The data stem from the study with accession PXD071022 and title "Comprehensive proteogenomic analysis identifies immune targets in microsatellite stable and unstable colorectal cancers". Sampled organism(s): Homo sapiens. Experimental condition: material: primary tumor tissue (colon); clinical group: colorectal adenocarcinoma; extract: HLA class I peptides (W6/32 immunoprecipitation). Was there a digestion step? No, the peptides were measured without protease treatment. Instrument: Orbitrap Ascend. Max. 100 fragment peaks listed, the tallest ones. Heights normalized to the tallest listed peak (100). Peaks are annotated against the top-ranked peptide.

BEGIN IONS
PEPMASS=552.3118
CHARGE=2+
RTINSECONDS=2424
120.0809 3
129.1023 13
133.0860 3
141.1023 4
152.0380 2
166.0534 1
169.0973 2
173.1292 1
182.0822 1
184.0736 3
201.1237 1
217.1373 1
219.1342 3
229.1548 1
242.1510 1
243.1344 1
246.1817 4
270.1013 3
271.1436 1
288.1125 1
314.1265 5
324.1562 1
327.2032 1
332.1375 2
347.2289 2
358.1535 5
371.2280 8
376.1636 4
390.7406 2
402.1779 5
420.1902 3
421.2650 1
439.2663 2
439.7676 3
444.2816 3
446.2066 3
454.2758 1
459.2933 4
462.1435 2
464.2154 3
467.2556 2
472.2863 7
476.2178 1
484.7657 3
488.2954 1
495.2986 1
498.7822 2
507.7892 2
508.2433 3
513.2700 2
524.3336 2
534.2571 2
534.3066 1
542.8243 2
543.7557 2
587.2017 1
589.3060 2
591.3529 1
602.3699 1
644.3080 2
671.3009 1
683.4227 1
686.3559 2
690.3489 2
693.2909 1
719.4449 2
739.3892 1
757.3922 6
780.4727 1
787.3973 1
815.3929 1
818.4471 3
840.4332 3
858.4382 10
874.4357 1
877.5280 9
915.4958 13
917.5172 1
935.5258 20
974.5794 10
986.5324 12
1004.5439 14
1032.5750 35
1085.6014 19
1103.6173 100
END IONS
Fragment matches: y2 at 246.18, y3 at 347.23, y5 at 591.35, y6 at 719.44, y8 at 935.53, y9 at 1032.58, b2 at 169.10, b5 at 513.27, b6 at 644.31, b7 at 757.39, b8 at 858.44, b9 at 986.53, y2-NH3 at 229.15, y8-H2O at 917.52, y9-H2O(2+) at 507.79, b8-H2O at 840.43, b9-H2O(2+) at 484.77, a2 at 141.10, prec at 1103.62, SEKM internal at 476.22, PSEKMI internal at 686.36
ID: APSEKMITKV (0.99)
PTMs: none
Chemical formula: C48H86N12O15S
Calculated monoisotopic mass: 1102.6056 Da
Explained intensity: 51%
Bond coverage: 8 of 9
Observed mass: 1102.609 Da
Residues the ladder does not order: S3-E4